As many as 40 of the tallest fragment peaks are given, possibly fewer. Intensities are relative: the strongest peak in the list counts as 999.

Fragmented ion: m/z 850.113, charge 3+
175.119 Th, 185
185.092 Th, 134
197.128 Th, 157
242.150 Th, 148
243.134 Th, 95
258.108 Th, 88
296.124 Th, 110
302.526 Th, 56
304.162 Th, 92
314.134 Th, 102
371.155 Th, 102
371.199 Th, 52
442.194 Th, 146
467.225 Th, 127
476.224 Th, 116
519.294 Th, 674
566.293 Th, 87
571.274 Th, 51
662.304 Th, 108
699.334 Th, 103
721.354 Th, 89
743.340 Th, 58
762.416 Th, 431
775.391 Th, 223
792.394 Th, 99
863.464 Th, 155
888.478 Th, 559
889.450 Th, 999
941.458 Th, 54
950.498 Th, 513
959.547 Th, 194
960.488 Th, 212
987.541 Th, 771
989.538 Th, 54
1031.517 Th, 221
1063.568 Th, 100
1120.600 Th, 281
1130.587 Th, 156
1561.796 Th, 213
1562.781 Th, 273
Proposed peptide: GRFDWILVPSEQGLSTPVVYER (firm, 99%)
PTMs: none
Molecular formula: C117H178N30O34
Monoisotopic mass: 2547.3122 Da
Matched intensity: 58%
Bond coverage: 14 of 21
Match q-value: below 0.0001
Precursor neutral mass: 2547.317 Da
Stretches of unproven order: G1-D4, P9-Q12, P17-V18
Identified fragments:
y1: 175.12
int. PS: 185.09
int. VP: 197.13
int. EQ: 258.11
int. PSE-H2O: 296.12
y2: 304.16
int. PSE: 314.13
int. PSEQ: 442.19
y3: 467.23
b4: 476.22
y4: 566.29
b5: 662.30
y6: 762.42
b6: 775.39
y7: 863.46
b7: 888.48
y8: 950.50
a8: 959.55
b8: 987.54
y9: 1063.57
y10: 1120.60
y14: 1561.80
Further peaks fit a co-eluting peptide: GALEEAGALEYTTIVAAPASDPAGFK [z=3] - b3 242.15, y5 519.29, b6 571.27, b8 699.33, y7 721.35, y8 792.39, b10 941.46, y11 1031.52, y12 1130.59

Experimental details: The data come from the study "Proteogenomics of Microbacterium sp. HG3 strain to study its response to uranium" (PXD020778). The sample comes from Microbacterium sp. Sample details: strain: HG3. Enzyme used for proteolysis: trypsin. The instrument was Q Exactive HF.